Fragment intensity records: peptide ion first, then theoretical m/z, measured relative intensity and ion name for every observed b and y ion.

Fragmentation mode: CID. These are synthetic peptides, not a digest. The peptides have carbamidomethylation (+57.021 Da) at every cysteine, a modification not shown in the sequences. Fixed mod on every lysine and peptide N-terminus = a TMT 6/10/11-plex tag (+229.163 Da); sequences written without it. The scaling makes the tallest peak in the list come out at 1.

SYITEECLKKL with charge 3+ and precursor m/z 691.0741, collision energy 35
317.202(0.14) "b1"
489.360(0.20) "y2"
624.891(0.23) "y6^2"
689.412(0.02) "y7^2"
694.397(0.09) "b4"
739.936(0.20) "y8^2"
791.931(0.18) "b9^2"
823.440(0.25) "b5"
846.618(0.13) "y3"
878.010(0.27) "y10^2"
952.482(0.22) "b6"
959.702(1.00) "y4"
970.560(0.01) "b10^2"
1112.513(0.06) "b7"
1119.732(0.05) "y5"
1225.597(0.05) "b8"
1248.775(0.03) "y6"
1377.818(0.02) "y7"
1478.865(0.03) "y8"

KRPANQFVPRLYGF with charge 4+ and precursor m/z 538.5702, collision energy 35
166.086(0.03) "y1"
223.108(0.03) "y2"
248.515(0.01) "b2^3"
342.559(0.05) "b5^3"
372.268(0.02) "b2^2"
376.708(0.13) "y6^2"
385.245(0.58) "b6^3"
426.242(0.04) "y7^2"
434.268(1.00) "b7^3"
456.313(0.03) "b4^2"
467.291(0.75) "b8^3"
499.255(0.03) "y4"
499.777(0.02) "y8^2"
513.335(0.10) "b5^2"
522.284(0.02) "y13^3"
551.675(0.09) "b10^3"
563.806(0.09) "y9^2"
577.364(0.57) "b6^2"
587.428(0.05) "b1"
589.370(0.06) "b11^3"
620.827(0.01) "y10^2"
643.724(0.28) "b12^3"
650.898(0.76) "b7^2"
655.356(0.02) "y5"
656.346(0.04) "y11^2"
662.732(0.14) "b13^3"
700.432(0.24) "b8^2"
752.409(0.97) "y6"
851.477(0.12) "y7"
998.546(0.04) "y8"

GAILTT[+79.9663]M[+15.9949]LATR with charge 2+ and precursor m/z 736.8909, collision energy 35
276.167(0.10) "y2"
287.192(0.04) "b1"
304.165(0.01) "y5^2"
347.204(0.24) "y3"
358.229(0.20) "b2"
394.672(0.05) "y6^2"
445.196(0.48) "y7^2"
460.288(0.26) "y4"
471.313(0.37) "b3"
501.738(0.08) "y8^2"
558.280(0.74) "y9^2"
584.397(0.38) "b4"
593.799(0.17) "y10^2"
607.323(1.00) "y5"
685.445(0.35) "b5"
788.337(0.12) "y6"
866.459(0.04) "b6"
889.385(0.11) "y7"
1002.469(0.19) "y8"
1013.494(0.04) "b7"
1115.553(0.12) "y9"
1126.578(0.16) "b8"
1186.590(0.02) "y10"
1197.615(0.13) "b9"
1298.663(0.24) "b10"